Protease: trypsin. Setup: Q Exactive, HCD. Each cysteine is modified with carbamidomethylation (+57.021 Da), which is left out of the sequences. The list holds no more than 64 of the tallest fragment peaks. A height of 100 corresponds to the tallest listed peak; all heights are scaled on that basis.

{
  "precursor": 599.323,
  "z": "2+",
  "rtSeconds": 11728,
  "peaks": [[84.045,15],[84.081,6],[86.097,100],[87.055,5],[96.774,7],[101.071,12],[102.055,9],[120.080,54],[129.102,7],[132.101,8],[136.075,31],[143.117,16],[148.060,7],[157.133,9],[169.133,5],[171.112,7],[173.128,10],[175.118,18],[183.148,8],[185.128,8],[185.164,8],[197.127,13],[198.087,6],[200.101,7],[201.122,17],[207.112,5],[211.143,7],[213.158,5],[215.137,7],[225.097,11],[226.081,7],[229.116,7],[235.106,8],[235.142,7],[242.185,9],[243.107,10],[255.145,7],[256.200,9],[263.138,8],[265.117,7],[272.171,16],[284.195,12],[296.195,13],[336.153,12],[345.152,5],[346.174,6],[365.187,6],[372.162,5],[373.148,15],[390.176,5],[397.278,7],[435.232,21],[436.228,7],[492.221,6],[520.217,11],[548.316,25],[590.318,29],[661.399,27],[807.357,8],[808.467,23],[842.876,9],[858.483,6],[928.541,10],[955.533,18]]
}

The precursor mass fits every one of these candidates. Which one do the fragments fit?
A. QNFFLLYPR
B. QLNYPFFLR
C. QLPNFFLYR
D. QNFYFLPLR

QNFFLLYPR (A). Matched b and y ions per candidate: 9 for A, 1 for B, 1 for C and 5 for D.

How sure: very high, 99%
Fragment assignments:
- 175.118: y1
- 272.171: y2
- 435.232: y3
- 548.316: y4
- 661.399: y5
- 808.467: y6
- 955.533: y7
- 243.107: b2
- 390.176: b3
- 255.145: y2-NH3
- 225.097: b2-H2O
- 226.081: b2-NH3
- 372.162: b3-H2O
- 373.148: b3-NH3
- 520.217: b4-NH3
- 101.071: a1
- 590.318: prec-H2O 2+
- 84.045: immonium Q-NH3
- 86.097: immonium L/I
- 87.055: immonium N
- 120.080: immonium F
- 136.075: immonium Y